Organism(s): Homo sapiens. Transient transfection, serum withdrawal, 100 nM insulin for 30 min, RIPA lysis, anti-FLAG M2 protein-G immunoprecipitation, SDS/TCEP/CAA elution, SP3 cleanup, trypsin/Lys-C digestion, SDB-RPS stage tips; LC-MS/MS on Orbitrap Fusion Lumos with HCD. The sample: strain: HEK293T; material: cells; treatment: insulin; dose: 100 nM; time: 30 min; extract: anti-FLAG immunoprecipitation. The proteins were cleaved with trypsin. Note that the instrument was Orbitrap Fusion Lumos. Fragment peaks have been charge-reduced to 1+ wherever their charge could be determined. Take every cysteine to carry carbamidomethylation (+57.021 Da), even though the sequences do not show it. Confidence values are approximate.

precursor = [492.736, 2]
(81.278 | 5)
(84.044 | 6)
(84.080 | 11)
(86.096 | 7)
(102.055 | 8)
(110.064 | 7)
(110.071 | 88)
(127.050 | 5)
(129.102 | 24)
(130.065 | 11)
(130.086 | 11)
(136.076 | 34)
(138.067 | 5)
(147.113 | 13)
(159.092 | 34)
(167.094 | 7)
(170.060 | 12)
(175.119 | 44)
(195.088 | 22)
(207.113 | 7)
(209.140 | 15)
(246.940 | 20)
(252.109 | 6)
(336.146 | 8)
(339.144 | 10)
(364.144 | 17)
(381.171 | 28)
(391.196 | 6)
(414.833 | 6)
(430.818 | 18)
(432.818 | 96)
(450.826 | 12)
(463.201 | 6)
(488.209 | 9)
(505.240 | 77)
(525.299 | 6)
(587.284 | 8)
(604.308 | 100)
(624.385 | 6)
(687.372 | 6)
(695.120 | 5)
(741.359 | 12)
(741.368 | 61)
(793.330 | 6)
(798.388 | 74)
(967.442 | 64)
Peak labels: 175.119 (y1 +R), 391.196 (y3 +TD), 505.240 (y4 +N), 604.308 (y5 +V), 741.368 (y6 +H), 798.388 (y7 +G), 381.171 (b3 +WGH), 488.209 (y4-17), 587.284 (y5-17), 793.330 (b7-17), 167.094 (int. GH-28), 195.088 (int. GH), 110.071 (H immonium), 159.092 (W immonium)
Ranked matches:
#1 WGHVNTDR	99%
Share of listed intensity explained: 54%
Bonds covered: 6 of 7
From protein: Corepressor interacting with RBPJ 1 (CIR1, Q86X95)
Residues: 134-141
Organism: Homo sapiens